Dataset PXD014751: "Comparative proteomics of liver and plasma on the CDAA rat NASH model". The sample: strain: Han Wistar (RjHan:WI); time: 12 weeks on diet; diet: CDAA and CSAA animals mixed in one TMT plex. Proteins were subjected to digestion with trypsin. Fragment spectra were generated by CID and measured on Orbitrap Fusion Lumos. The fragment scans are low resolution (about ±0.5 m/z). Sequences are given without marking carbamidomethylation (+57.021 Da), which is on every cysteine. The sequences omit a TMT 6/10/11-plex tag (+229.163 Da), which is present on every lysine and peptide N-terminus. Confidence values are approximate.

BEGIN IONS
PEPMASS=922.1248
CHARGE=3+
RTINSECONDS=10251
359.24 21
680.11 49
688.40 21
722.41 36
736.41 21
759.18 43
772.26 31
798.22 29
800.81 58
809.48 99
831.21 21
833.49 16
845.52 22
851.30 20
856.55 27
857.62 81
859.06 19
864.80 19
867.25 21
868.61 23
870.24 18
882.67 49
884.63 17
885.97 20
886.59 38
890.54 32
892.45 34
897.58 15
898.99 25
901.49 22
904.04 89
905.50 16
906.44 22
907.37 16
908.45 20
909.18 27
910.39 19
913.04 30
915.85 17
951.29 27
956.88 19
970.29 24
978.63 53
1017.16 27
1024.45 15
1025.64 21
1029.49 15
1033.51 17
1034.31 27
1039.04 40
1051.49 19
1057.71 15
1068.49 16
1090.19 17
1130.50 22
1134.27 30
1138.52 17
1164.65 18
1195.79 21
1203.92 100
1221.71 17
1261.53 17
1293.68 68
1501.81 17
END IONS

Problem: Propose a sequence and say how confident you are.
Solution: SDVYDVGAGQHLELEYASLEPSR
Probability: 99%

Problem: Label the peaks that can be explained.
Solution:
y(3): 359.24
b(11)(2+): 680.11
y(6): 688.40
b(12)(2+): 736.41
y(7): 759.18
y(13)(2+): 772.26
b(13)(2+): 800.81
b(5): 809.48
b(14)(2+): 857.62
b(6)-H2O: 890.54
y(8)-NH3: 905.50
b(6): 908.45
b(15)-H2O(2+): 913.04
y(18)(2+): 978.63
y(9)-H2O: 1033.51
b(17)(2+): 1039.04
y(9): 1051.49
y(10): 1164.65
b(20)(2+): 1203.92
b(10): 1221.71
y(11): 1293.68

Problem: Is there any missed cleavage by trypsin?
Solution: No.